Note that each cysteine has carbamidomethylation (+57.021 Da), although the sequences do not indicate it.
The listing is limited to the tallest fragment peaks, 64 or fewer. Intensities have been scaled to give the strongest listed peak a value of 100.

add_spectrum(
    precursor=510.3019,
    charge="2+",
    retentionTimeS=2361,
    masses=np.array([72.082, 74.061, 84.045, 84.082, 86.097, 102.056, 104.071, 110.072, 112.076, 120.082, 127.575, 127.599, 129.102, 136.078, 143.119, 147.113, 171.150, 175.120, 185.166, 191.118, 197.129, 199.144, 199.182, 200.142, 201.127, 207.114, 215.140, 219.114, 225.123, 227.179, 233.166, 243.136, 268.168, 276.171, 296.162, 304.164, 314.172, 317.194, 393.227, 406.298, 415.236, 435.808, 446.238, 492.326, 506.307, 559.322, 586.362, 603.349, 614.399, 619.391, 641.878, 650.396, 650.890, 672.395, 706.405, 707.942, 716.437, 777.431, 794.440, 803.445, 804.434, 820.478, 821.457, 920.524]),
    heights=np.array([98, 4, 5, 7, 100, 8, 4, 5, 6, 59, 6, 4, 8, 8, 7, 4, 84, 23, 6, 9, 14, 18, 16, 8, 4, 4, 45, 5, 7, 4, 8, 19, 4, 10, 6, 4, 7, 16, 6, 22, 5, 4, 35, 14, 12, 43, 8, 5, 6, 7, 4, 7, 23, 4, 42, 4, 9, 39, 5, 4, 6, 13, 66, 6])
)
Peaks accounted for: no ion series assigned
Candidates: unassigned
Observed mass: 1018.589 Da

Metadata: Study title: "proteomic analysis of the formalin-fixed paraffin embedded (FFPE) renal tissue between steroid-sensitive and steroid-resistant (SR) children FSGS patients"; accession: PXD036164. The sample was obtained from Homo sapiens. Recorded for this sample: material: kidney biopsy, formalin-fixed paraffin-embedded; clinical group: focal segmental glomerulosclerosis (children). The sample was digested using trypsin. Recorded with HCD fragmentation (instrument: Q Exactive HF).